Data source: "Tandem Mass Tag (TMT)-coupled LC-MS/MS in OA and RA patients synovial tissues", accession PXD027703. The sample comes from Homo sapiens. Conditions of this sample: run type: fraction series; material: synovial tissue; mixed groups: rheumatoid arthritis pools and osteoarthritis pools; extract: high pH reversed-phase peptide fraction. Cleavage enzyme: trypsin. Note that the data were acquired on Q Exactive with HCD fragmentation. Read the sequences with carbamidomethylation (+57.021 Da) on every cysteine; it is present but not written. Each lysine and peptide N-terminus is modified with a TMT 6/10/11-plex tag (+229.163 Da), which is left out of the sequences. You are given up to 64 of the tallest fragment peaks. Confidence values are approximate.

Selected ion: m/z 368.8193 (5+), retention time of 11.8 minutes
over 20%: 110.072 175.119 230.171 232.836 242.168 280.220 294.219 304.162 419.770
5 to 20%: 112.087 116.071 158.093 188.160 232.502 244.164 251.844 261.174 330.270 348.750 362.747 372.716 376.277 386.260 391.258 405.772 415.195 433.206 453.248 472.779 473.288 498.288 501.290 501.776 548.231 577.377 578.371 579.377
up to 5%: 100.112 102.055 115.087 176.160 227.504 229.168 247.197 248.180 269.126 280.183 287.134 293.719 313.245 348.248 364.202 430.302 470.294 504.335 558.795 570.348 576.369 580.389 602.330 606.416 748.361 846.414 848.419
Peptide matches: {"KHGGPKDEER": 0.99}
Modified residues: only the fixed ones
Molecular formula: C71[13C]12H137N20[15N]3O23
Intensity explained: 56%
Bond coverage: 9 of 9
Protein's organism: Homo sapiens
Neutral mass: 1839.060 Da
Stretches of unproven order: none
Fragment matches:
intact tag: 230.171
Imm-H: 110.072
b4++: 419.770
b1++: 294.219
b2+++: 242.168
y1: 175.119
y2: 304.162
y5++: 453.248
y3: 433.206
b3++: 391.258
y4: 548.231
b2++: 362.747
y6++: 501.776
b3+++: 261.174
y1-NH3: 158.093
y3-H2O: 415.195
Imm-R-NH3: 112.087
internal PKD: 570.348
y8++: 558.795
b4+++: 280.183
Imm-E: 102.055
y2-NH3: 287.134